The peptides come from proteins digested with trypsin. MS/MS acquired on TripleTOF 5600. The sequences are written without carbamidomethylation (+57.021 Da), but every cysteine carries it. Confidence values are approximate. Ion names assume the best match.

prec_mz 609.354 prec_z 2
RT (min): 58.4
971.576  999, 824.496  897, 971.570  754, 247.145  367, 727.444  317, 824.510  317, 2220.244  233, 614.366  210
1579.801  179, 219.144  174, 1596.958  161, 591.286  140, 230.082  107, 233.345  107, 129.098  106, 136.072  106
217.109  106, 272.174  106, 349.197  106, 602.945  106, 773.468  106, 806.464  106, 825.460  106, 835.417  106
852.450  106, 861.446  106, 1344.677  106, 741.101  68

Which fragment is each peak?
824.496 (y7); 971.570 (y8); 247.145 (b2); 727.444 (y6); 614.366 (y5); 272.174 (y2)

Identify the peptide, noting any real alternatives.
FVFPLQTIPR, probability 0.99

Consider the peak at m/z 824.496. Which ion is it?
m/z 824.496 is due to y7, that is, the last 7 residues (PLQTIPR), charge 1+.

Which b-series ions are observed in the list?
b2.